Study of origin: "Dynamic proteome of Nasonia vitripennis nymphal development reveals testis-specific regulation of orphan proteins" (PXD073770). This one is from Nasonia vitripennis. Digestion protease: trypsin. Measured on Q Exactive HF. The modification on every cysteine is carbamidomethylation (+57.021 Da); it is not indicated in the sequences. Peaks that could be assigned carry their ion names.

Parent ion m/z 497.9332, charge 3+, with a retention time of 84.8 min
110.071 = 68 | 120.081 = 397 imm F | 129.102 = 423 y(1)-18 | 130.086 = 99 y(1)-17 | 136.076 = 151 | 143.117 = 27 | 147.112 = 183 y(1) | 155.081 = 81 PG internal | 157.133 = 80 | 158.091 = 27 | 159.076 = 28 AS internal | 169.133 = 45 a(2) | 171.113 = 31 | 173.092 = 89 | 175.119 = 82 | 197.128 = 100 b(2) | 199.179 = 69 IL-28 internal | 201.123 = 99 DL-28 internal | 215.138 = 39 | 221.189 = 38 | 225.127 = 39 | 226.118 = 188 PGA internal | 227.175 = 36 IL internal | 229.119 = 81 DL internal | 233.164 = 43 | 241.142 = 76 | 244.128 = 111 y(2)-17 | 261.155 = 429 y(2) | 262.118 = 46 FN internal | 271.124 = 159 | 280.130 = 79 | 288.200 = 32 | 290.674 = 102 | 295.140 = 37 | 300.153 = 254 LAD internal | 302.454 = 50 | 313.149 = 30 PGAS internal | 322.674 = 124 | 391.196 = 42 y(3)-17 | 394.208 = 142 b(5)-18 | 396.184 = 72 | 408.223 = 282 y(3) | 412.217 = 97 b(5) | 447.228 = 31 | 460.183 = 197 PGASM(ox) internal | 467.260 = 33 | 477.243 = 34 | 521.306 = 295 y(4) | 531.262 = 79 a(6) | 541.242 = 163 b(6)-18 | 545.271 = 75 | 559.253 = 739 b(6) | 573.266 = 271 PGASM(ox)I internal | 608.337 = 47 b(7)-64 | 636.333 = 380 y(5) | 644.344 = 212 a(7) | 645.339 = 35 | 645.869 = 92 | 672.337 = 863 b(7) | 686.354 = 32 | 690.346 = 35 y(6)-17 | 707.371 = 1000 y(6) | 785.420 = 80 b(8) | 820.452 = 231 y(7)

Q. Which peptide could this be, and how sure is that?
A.
1. VPGASM(ox)ILADLFNK (very high, 99%)

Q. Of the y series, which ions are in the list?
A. y1, y2, y3, y4, y5, y6 and y7.

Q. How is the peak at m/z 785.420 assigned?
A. mz=785.420; ion=b(8); description=the first 8 residues (VPGASMIL), charge 1+